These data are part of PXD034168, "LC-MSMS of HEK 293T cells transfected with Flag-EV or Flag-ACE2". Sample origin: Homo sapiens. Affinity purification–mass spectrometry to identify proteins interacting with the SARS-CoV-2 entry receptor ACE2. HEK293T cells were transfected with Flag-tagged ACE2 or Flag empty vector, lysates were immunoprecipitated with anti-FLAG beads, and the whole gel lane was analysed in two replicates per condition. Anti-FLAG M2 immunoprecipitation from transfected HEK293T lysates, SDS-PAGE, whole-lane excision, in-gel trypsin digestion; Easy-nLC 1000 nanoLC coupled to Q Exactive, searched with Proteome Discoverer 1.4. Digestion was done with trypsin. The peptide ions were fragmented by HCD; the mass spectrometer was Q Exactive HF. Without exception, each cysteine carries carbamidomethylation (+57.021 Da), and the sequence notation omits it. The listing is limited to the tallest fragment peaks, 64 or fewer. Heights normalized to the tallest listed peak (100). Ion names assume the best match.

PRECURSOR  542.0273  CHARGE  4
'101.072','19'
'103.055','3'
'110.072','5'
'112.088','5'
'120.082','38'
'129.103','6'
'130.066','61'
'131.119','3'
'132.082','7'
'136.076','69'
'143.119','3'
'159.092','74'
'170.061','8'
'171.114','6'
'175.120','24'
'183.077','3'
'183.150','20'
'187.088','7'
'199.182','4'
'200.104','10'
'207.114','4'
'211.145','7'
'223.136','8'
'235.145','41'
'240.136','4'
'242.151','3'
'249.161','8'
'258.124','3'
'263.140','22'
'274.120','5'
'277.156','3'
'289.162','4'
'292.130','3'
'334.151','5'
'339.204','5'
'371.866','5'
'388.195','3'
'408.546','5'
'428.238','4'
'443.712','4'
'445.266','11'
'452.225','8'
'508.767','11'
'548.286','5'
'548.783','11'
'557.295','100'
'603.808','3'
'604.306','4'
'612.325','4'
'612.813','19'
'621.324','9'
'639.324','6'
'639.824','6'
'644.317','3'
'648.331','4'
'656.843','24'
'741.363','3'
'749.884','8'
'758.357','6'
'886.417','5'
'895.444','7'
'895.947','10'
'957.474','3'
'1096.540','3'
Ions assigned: {"175.120": "y1+ +R", "445.266": "y3+ +NR", "223.136": "y3++", "388.195": "y6++ +NTD", "452.225": "y7++ +Q", "508.767": "y8++ +L", "557.295": "y9++ +P", "371.866": "y9+++", "621.324": "y10++ +Q", "656.843": "y11++ +A", "749.884": "y12++ +W", "895.444": "y15++ +GSF", "263.140": "b2+ +VY", "428.238": "y3-NH3+", "644.317": "y5-NH3+", "758.357": "y6-NH3+", "886.417": "y7-NH3+", "443.712": "y7-NH3++", "548.286": "y9-H2O++", "548.783": "y9-NH3++", "612.813": "y10-NH3++", "648.331": "y11-NH3++", "741.363": "y12-NH3++", "235.145": "a2+", "143.119": "int(IG-CO)", "171.114": "int(IG)", "183.150": "int(PL-CO)", "200.104": "int(AQ)", "211.145": "int(PL)", "242.151": "int(LQ)", "249.161": "int(YI-CO)", "258.124": "int(WA)", "274.120": "int(GSF-H2O)", "277.156": "int(YI)", "292.130": "int(GSF)", "339.204": "int(QPL)", "101.072": "immonium Q", "112.088": "immonium R-NH3", "120.082": "immonium F", "136.076": "immonium Y", "159.092": "immonium W", "895.947": "y15++ M+1"}
Peptide call: VYIGSFWAQPLQNTDNRR
Estimated confidence: secure
Mods: none; Precursor error: -0.6 ppm; Cleavages seen: 11 of 17; Source protein: EH domain-containing protein 4 (EHD4, Q9H223); Measured neutral mass: 2164.080 Da